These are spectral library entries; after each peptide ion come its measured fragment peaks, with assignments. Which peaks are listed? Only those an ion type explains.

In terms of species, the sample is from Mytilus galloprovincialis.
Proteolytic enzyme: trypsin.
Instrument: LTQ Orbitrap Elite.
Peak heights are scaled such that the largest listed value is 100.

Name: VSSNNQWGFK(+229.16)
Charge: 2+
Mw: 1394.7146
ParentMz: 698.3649
productMz: [101.071,120.081,157.061,159.091,159.113,169.097,175.071,184.072,187.108,202.082,229.093,230.170,243.108,256.129,316.124,376.275,403.156,485.198,502.227,523.343,580.365,749.420,766.443,877.476,894.501,1192.591]
y: [3,2,2,5,5,5,3,2,4,6,4,45,7,4,5,39,5,2,3,23,100,4,54,16,9,3]
label: ["immonium Q","immonium F","int(SS-H2O)","immonium W","a2","b2-H2O","int(SS)","int(SN-H2O)","b2","int(SN)","int(NN)","tag ion","int(NQ)","b3-H2O","int(SNN)","y1","int(SSNN)","b5-NH3","b5","y2","y3","y4-NH3","y4","y5-NH3","y5","y8-NH3"]
ID confidence: 99%